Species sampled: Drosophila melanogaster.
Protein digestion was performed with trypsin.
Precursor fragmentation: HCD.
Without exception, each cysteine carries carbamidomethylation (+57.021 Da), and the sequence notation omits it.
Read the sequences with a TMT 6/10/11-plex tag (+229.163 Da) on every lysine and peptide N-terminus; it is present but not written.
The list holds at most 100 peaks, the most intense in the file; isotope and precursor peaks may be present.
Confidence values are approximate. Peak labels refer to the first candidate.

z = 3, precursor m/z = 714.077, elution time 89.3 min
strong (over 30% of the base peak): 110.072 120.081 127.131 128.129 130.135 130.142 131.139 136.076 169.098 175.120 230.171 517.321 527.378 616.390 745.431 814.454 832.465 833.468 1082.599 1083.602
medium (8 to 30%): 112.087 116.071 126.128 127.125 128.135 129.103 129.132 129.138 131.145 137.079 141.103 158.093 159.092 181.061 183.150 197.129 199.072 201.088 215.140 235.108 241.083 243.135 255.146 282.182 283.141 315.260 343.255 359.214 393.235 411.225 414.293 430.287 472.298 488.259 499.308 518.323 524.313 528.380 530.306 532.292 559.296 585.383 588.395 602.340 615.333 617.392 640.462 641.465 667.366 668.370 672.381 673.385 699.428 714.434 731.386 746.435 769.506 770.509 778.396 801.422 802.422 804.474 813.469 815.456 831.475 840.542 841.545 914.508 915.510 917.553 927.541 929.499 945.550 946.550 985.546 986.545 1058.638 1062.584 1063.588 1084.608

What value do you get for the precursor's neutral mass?
Using (m/z − 1.00728) × 3, the mass is 2139.209 Da.

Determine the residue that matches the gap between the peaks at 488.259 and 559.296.
gap=71.037; residue=alanine (A); residue mass=71.037

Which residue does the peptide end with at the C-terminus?
Arginine (R).

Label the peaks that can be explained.
y1 175.120 | y4 488.259 | y5 559.296 | y6 672.381 | y7 801.422 | y8 914.508 | y9 985.546 | y10 1082.599 | b1 343.255 | b2 430.287 | b3 517.321 | b4 616.390 | b5 745.431 | b6 832.465 | b7 945.550 | b8 1058.638 | y1-NH3 158.093 | b3-H2O 499.308 | b6-H2O 814.454 | b7-H2O 927.541 | a1 315.260 | a4 588.395 | a6 804.474 | a7 917.553 | internal IPA 282.182 | internal PALE 411.225 | internal PALEL 524.313 | immonium R-NH3 112.087 | cleaved tag 230.171 | tag reporter 126.128 | tag reporter 127.125 | tag reporter 127.131 | tag reporter 128.129 | tag reporter 128.135 | tag reporter 129.132 | tag reporter 129.138 | tag reporter 130.135 | tag reporter 130.142 | tag reporter 131.139 | tag reporter 131.145 | b3 iso1 518.323 | b4 iso1 617.392 | y6 iso1 673.385 | b5 iso1 746.435 | y7 iso1 802.422 | b6-H2O iso1 815.456 | b6 iso1 833.468 | y8 iso1 915.510 | b7 iso1 946.550 | y9 iso1 986.545 | y10 iso1 1083.602 | y10 iso2 1084.608

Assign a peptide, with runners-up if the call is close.
  ISSVQ[+0.9840]SIIPALELANAQR (confidence 99%)

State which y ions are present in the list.
y1, y4, y5, y6, y7, y8, y9 and y10.